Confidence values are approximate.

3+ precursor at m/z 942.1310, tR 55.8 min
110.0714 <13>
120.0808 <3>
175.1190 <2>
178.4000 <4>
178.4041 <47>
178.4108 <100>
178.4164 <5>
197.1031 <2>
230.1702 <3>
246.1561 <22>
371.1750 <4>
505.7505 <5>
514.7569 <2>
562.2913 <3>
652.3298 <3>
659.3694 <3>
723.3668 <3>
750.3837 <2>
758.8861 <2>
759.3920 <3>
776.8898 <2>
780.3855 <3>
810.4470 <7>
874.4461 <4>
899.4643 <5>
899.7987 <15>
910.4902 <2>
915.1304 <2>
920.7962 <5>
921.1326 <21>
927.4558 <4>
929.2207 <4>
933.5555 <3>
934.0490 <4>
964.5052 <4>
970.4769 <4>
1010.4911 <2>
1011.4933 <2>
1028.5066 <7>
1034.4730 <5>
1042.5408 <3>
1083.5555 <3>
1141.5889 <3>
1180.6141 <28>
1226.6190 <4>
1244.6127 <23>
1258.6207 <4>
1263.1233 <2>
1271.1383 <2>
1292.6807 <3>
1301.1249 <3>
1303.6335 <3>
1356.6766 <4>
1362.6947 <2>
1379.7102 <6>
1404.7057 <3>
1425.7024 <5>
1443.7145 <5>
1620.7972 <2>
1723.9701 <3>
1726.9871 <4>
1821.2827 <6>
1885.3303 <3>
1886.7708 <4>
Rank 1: [+304.2071]-M[+15.9949]EAAGFTISGASHPIC[+57.0215]PVM[+15.9949]LGDAR (confidence 99%)
Mods: a TMTpro tag on the N-terminus, oxidation on M1, carbamidomethylation on C16 and oxidation on M19 | Calculated mass: 2823.3678 Da | Mass error: +1.2 ppm | Explained intensity: 41% | Backbone bonds with an ion: 13 of 23 | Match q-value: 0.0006 | Source protein: 2-amino-3-ketobutyrate coenzyme A ligase, mitochondrial (GCAT, O75600) | Protein's organism: Homo sapiens | Order not shown by the fragments: M1-A3, S9-A11, P14-I15, P17-D22
Identified fragments: 175.1190: y(1), 246.1561: y(2), 874.4461: y(8), 1034.4730: y(9), 1244.6127: y(11), 652.3298: b(3), 723.3668: b(4), 780.3855: b(5), 927.4558: b(6), 1028.5066: b(7), 1141.5889: b(8), 1356.6766: b(11), 1443.7145: b(12), 810.4470: y(8)-64, 970.4769: y(9)-64, 1083.5555: y(10)-64, 1180.6141: y(11)-64, 1404.7057: y(13)-64, 659.3694: b(4)-64, 964.5052: b(7)-64, 1010.4911: b(7)-18, 1292.6807: b(11)-64, 1379.7102: b(12)-64, 1425.7024: b(12)-18, 899.4643: a(6), 920.7962: precursor-64^3+, 371.1750: int(PIC[+57.0215]), 110.0714: immonium H, 120.0808: immonium F, 1011.4933: b(7)-18 13C

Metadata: Material from Homo sapiens was analysed. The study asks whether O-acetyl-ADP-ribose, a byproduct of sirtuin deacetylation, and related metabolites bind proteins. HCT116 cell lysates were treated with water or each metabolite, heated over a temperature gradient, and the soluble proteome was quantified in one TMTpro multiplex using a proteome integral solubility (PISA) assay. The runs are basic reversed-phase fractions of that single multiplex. Sample conditions: strain: HCT116; material: cell lysate; extract: soluble fraction after 48-58 °C heat gradient; multiplexed treatments: water control, O-acetyl-ADP-ribose, ADP-ribose, nicotinamide, NAD, AMP (1 mM each). The peptides result from digestion with trypsin. Instrument: Orbitrap Fusion Lumos; fragmentation: HCD.